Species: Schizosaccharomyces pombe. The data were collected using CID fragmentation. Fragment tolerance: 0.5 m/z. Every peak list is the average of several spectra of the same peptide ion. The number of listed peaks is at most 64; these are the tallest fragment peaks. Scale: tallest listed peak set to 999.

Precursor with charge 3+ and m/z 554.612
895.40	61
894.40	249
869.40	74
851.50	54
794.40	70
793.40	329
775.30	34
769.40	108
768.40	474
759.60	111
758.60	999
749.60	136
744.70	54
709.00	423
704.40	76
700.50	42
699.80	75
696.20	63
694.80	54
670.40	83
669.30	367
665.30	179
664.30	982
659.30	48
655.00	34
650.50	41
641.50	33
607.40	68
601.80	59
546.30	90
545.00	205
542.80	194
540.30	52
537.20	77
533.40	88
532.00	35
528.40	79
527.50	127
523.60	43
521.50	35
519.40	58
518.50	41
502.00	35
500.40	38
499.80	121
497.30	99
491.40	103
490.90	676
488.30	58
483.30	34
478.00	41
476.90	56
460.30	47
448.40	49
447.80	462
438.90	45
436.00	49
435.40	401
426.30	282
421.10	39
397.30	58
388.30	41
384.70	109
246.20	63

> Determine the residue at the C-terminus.
The residue is lysine (K).

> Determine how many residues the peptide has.
15 residues long.

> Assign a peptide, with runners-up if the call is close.
HVVFGEVTEGM[Oxidation]DVVK - 0.99

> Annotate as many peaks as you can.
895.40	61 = y(8) M+1
894.40	249 = y(8)
869.40	74 = b(8)
851.50	54 = none
794.40	70 = y(7) M+1
793.40	329 = y(7)
775.30	34 = none
769.40	108 = b(7) M+1
768.40	474 = b(7)
759.60	111 = none
758.60	999 = b(14)++
749.60	136 = b(14)-H2O++
744.70	54 = none
709.00	423 = b(13)++
704.40	76 = none
700.50	42 = none
699.80	75 = none
696.20	63 = none
694.80	54 = none
670.40	83 = b(6) M+1
669.30	367 = b(6)
665.30	179 = y(6) M+1
664.30	982 = y(6)
659.30	48 = b(12)++
655.00	34 = none
650.50	41 = none
641.50	33 = none
607.40	68 = y(5)
601.80	59 = b(11)++
546.30	90 = none
545.00	205 = none
542.80	194 = none
540.30	52 = b(5)
537.20	77 = none
533.40	88 = none
532.00	35 = none
528.40	79 = none
527.50	127 = none
523.60	43 = none
521.50	35 = none
519.40	58 = none
518.50	41 = none
502.00	35 = none
500.40	38 = none
499.80	121 = b(9)++
497.30	99 = y(9)++
491.40	103 = none
490.90	676 = b(9)-H2O++
488.30	58 = none
483.30	34 = b(4)
478.00	41 = none
476.90	56 = none
460.30	47 = y(4)
448.40	49 = none
447.80	462 = y(8)++
438.90	45 = none
436.00	49 = none
435.40	401 = b(8)++
426.30	282 = b(8)-H2O++
421.10	39 = none
397.30	58 = y(7)++
388.30	41 = none
384.70	109 = b(7)++
246.20	63 = y(2)

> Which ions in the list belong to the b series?
b4, b5, b6, b7, b8, b9, b11, b12, b13 and b14.